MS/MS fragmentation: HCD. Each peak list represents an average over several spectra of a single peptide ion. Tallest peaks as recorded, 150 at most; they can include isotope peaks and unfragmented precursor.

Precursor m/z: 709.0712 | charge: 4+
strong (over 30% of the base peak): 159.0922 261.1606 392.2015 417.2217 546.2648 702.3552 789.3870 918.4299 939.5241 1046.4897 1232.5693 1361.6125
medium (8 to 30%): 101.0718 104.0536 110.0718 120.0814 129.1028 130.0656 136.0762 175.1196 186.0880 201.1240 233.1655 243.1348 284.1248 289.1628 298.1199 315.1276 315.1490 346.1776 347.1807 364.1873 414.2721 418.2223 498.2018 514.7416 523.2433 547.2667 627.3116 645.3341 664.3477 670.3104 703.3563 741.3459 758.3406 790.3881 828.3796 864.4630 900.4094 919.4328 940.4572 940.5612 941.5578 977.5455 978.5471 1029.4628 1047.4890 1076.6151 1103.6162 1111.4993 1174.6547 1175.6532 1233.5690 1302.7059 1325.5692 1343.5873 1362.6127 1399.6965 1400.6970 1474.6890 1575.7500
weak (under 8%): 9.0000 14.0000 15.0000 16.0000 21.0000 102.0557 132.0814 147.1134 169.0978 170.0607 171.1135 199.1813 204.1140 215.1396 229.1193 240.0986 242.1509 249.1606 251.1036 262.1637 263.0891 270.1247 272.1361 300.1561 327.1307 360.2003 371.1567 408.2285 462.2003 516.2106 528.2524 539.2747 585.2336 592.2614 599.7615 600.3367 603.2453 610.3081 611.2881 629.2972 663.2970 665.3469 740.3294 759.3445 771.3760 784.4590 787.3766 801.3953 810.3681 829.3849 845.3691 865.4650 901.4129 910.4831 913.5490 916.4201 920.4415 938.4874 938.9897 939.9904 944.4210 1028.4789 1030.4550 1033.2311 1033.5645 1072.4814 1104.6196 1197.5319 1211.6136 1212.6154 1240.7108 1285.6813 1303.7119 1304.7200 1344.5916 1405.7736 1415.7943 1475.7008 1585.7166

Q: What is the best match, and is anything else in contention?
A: LFMMFASPADM[Oxidation]TLEWQESGVEGANR, confident

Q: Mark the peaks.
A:
175.1196 y1
289.1628 y2
360.2003 y3
417.2217 y4
546.2648 y5
645.3341 y6
702.3552 y7
789.3870 y8
918.4299 y9
1046.4897 y10
1232.5693 y11
1361.6125 y12
1474.6890 y13
1575.7500 y14
261.1606 b2
392.2015 b3
523.2433 b4
670.3104 b5
741.3459 b6
828.3796 b7
1111.4993 b10
272.1361 y2-NH3
528.2524 y5-H2O
771.3760 y8-H2O
1028.4789 y10-H2O
1029.4628 y10-NH3
514.7416 y10-H2O^2+
810.3681 b7-H2O
233.1655 a2
169.0978 internal PA
186.0880 internal AN
201.1240 internal VE-CO
215.1396 internal TL
229.1193 internal VE
243.1348 internal LE
263.0891 internal MM
284.1248 internal PAD
315.1490 internal WQ
371.1567 internal SPAD
101.0718 Q immonium
102.0557 E immonium
104.0536 M immonium
120.0814 F immonium
159.0922 W immonium
262.1637 b2 M+1
418.2223 y4 M+1
547.2667 y5 M+1
703.3563 y7 M+1
790.3881 y8 M+1
829.3849 b7 M+1
919.4328 y9 M+1
920.4415 y9 M+2
1030.4550 y10-NH3 M+1
1047.4890 y10 M+1
1233.5690 y11 M+1
1362.6127 y12 M+1
1475.7008 y13 M+1

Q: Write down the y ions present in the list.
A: y1, y2, y3, y4, y5, y6, y7, y8, y9, y10, y11, y12, y13 and y14.